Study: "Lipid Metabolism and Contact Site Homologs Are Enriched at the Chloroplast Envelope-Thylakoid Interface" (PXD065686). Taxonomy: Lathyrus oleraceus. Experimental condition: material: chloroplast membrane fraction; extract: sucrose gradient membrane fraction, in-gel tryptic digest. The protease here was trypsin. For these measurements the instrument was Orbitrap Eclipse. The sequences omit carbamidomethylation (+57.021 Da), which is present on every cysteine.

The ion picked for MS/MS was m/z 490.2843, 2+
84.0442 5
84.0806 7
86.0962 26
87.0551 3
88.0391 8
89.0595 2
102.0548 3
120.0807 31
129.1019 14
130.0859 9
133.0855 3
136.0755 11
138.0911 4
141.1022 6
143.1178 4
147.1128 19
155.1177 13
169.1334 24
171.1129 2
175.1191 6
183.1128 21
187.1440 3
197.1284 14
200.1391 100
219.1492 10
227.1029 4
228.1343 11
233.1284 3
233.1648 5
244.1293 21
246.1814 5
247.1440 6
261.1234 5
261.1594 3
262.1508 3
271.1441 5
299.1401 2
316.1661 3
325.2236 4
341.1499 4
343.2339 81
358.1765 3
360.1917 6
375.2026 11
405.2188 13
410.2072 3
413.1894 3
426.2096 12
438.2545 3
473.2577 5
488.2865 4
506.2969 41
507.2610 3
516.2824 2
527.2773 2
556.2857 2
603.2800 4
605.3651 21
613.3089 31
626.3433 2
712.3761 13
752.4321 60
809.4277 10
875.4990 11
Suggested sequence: NLFVYPVK
Confidence: very strong, 99%
Runners-up: -
Calculated monoisotopic mass: 978.5539 Da
Error: +0.2 ppm
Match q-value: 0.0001
From protein: Rieske domain-containing protein (KIW84_025467, A0A9D5BDL3)
Location: 168-175
Precursor neutral mass: 978.554 Da
Residues whose order the peaks leave open: N1-L2
Annotated peaks:
84.0442 5 unknown
84.0806 7 imm(K-NH3)
86.0962 26 imm(L/I)
87.0551 3 a1
88.0391 8 unknown
89.0595 2 unknown
102.0548 3 unknown
120.0807 31 imm(F)
129.1019 14 y1-H2O
130.0859 9 y1-NH3
133.0855 3 unknown
136.0755 11 imm(Y)
138.0911 4 unknown
141.1022 6 unknown
143.1178 4 unknown
147.1128 19 y1
155.1177 13 unknown
169.1334 24 internal PV-CO
171.1129 2 unknown
175.1191 6 unknown
183.1128 21 unknown
187.1440 3 unknown
197.1284 14 internal PV
200.1391 100 a2
219.1492 10 internal FV-CO
227.1029 4 unknown
228.1343 11 b2
233.1284 3 internal YP-CO
233.1648 5 internal LF-CO
244.1293 21 unknown
246.1814 5 y2
247.1440 6 internal FV
261.1234 5 internal YP
261.1594 3 internal LF
262.1508 3 unknown
271.1441 5 unknown
299.1401 2 unknown
316.1661 3 unknown
325.2236 4 y3-H2O
341.1499 4 unknown
343.2339 81 y3
358.1765 3 b3-NH3
360.1917 6 internal VYP
375.2026 11 b3
405.2188 13 unknown
410.2072 3 internal FVY
413.1894 3 unknown
426.2096 12 unknown
438.2545 3 unknown
473.2577 5 unknown
488.2865 4 y4-H2O
506.2969 41 y4
507.2610 3 internal FVYP
516.2824 2 unknown
527.2773 2 unknown
556.2857 2 unknown
603.2800 4 unknown
605.3651 21 y5
613.3089 31 unknown
626.3433 2 unknown
712.3761 13 unknown
752.4321 60 y6
809.4277 10 unknown
875.4990 11 unknown